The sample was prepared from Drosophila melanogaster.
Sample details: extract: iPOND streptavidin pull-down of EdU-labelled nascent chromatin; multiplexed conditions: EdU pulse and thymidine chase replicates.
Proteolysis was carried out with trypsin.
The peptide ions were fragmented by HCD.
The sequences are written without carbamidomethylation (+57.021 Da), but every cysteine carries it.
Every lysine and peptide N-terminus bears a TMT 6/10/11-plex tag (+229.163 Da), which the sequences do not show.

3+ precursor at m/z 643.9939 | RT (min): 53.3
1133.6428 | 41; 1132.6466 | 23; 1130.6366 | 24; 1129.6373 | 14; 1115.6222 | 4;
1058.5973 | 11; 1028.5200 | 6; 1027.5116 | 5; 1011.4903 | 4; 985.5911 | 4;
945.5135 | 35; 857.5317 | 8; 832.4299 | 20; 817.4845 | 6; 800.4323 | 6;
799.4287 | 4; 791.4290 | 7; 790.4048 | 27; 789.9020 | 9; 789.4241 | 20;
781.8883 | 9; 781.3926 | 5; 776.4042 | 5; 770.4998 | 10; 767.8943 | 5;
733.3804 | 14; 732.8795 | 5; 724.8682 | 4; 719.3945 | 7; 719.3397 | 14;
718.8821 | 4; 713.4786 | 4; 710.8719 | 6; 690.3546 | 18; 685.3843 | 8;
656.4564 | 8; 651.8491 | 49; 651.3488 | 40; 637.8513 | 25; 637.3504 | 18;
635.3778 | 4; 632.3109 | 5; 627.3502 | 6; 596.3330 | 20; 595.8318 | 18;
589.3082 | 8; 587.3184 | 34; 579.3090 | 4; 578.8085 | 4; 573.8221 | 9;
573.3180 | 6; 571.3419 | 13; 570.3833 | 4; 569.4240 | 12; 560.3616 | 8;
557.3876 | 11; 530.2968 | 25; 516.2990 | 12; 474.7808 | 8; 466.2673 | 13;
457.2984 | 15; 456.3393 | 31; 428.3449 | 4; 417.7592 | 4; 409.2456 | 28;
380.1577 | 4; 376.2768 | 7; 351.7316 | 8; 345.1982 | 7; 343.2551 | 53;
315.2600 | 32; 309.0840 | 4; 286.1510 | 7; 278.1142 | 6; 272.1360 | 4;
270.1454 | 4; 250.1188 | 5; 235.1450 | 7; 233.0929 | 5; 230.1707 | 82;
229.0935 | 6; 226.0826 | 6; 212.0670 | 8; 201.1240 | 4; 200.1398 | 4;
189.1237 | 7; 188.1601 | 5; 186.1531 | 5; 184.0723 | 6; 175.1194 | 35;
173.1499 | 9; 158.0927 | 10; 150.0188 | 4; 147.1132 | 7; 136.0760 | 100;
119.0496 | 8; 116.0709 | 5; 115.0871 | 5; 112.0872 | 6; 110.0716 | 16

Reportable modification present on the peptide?
None.

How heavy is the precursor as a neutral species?
The neutral mass is 1928.960 Da, from (m/z − 1.00728) × 3.

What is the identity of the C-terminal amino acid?
A = alanine.

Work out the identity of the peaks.
189.1237 y2; 345.1982 b1; 351.7316 b2++; 817.4845 b3; 409.2456 b3++; 466.2673 b4++; 530.2968 b5++; 587.3184 b6++; 651.3488 b7++; 732.8795 b8++; 789.9020 b9++; 578.8085 b6-NH3++; 781.3926 b9-NH3++; 136.0760 immonium Y; 230.1707 cleaved tag; 579.3090 b6-NH3++ isotope; 651.8491 b7++ isotope; 781.8883 b9-NH3++ isotope

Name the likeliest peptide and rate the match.
DKDNQNQYNYVA
Certainty: almost certain

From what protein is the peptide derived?
Cullin-4A (Cul4, Q5BI50), residues 810 to 821.